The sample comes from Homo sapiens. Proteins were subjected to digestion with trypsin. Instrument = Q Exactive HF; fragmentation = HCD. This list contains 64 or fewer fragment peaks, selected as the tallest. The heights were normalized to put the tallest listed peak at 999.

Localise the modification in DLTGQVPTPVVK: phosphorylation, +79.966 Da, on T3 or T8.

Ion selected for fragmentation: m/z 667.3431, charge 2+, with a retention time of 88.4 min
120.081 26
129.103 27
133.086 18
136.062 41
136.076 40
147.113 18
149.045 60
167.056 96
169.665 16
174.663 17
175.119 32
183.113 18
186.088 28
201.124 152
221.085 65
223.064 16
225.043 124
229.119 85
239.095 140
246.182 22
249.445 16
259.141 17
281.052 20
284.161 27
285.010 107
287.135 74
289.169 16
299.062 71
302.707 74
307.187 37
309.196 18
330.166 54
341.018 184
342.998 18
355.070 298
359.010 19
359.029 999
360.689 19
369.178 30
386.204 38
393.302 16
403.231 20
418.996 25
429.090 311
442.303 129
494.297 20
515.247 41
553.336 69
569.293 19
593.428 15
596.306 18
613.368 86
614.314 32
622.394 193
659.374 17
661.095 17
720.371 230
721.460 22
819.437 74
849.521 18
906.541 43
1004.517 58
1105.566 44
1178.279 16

The modification is located at T8, i.e. DLTGQVPT(ph)PVVK. The evidence from y_6 at 720.371, y_7 at 819.437 and y_9 at 1004.517 fits T8 and not T3.

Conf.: almost certain
Fragment assignments: y_1-H2O 129.103 | y_1 147.113 | a_2 201.124 | b_2 229.119 | y_2 246.182 | internal TGQ 287.135 | b_3 330.166 | y_6 2+ 360.689 | b_4-H2O 369.178 | internal TGQV 386.204 | y_4 442.303 | b_5 515.247 | b_6-H2O 596.306 | b_6 614.314 | y_6-H3PO4 622.394 | y_6 720.371 | y_7-H3PO4 721.460 | y_7 819.437 | y_8-H3PO4 849.521 | y_9-H3PO4 906.541 | y_9 1004.517 | y_10 1105.566